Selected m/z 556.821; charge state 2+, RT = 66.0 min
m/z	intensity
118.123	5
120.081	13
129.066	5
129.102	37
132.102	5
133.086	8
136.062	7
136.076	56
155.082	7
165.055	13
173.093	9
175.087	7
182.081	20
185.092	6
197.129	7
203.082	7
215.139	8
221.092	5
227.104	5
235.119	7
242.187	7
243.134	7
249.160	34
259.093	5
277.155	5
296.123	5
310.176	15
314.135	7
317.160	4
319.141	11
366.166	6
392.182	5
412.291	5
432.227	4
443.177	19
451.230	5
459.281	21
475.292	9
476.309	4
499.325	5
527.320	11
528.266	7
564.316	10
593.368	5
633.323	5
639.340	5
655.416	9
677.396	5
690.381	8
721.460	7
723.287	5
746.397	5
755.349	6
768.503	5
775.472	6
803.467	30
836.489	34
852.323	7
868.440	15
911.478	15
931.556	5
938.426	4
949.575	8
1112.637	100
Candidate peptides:
1) YLDKGILKY, 99%
Formula: C54H85N11O14; Calculated mass: 1111.6277 Da; Bonds covered: 7 of 8; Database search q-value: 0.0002; From protein: Oxysterol-binding protein-related protein 3 (OSBPL3, Q9H4L5); Organism: Homo sapiens; Observed mass: 1111.627 Da
What each peak is:
118.123	5	?
120.081	13	?
129.066	5	?
129.102	37	?
132.102	5	?
133.086	8	?
136.062	7	?
136.076	56	immonium Y
155.082	7	?
165.055	13	?
173.093	9	?
175.087	7	?
182.081	20	y1
185.092	6	?
197.129	7	?
203.082	7	?
215.139	8	?
221.092	5	?
227.104	5	?
235.119	7	?
242.187	7	?
243.134	7	?
249.160	34	a2
259.093	5	?
277.155	5	b2
296.123	5	?
310.176	15	y2
314.135	7	?
317.160	4	?
319.141	11	?
366.166	6	?
392.182	5	b3
412.291	5	internal KGIL
432.227	4	?
443.177	19	?
451.230	5	?
459.281	21	?
475.292	9	y8 2+
476.309	4	?
499.325	5	?
527.320	11	?
528.266	7	?
564.316	10	?
593.368	5	y5
633.323	5	?
639.340	5	?
655.416	9	?
677.396	5	?
690.381	8	b6
721.460	7	y6
723.287	5	?
746.397	5	?
755.349	6	?
768.503	5	?
775.472	6	a7
803.467	30	b7
836.489	34	y7
852.323	7	?
868.440	15	?
911.478	15	?
931.556	5	b8
938.426	4	?
949.575	8	y8
1112.637	100	parent

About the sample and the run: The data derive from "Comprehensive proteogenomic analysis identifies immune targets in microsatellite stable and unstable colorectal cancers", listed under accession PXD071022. The specimen is from Homo sapiens. Sample details: material: primary tumor tissue (rectum); clinical group: rectum adenocarcinoma; extract: HLA class I peptides (W6/32 immunoprecipitation). Keep in mind that nobody digested this sample with a protease before measuring it. The spectra were recorded on Orbitrap Ascend.